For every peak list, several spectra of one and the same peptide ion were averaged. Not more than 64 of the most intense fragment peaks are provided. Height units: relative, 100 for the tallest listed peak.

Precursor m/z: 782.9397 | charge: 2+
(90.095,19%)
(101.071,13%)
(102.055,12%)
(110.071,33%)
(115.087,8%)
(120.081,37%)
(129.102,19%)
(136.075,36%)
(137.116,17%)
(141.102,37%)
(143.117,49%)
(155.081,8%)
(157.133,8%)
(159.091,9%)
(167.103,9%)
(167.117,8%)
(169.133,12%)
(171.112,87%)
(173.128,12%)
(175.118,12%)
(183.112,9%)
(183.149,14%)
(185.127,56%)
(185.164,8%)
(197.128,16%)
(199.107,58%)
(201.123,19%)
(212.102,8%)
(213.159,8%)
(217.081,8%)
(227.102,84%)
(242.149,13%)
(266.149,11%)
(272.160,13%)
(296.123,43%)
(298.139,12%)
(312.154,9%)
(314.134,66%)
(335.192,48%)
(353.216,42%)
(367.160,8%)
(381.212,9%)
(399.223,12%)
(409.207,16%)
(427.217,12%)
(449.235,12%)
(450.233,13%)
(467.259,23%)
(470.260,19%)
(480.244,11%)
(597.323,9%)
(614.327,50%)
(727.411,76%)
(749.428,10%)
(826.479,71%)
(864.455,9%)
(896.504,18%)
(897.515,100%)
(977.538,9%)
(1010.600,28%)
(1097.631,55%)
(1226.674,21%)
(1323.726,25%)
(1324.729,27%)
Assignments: 185.13: y1 +R[Label:13C(6)15N(4)], 353.22: y3 +PA, 467.26: y4 +N, 614.33: y5 +F, 727.41: y6 +L, 826.48: y7 +V, 897.52: y8 +A, 1010.60: y9 +L, 1097.63: y10 +S, 1226.67: y11 +E, 1323.73: y12 +P, 171.11: b2 +VA, 242.15: b3 +A, 167.12: y1-H2O, 450.23: b5-H2O, 143.12: a2, 173.13: internal SL-CO, 183.11: internal SL-H2O, 185.16: internal VL-CO, 199.11: internal PE-CO, 201.12: internal SL, 212.10: internal NP, 213.16: internal VL, 217.08: internal ES, 227.10: internal PE, 272.16: internal SLA, 296.12: internal PES-H2O, 298.14: internal APE, 314.13: internal PES, 427.22: internal PESL, 597.32: internal PESLAV, 102.06: immonium E, 120.08: immonium F, 1324.73: y12 isotope
Peptide candidates:
#1 VAAPESLAVLFNPAR[Label:13C(6)15N(4)] (confidence 99%)
Mods: a heavy SILAC label on R15
Calculated mass: 1563.8648 Da
Matched intensity: 71%
Cleavages seen: 12 of 14
Protein match: Uncharacterized protein YncE (yncE, P76116)
Residues: 269-283
Taxon: Escherichia coli

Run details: Sample from Escherichia coli. Acquired with HCD fragmentation.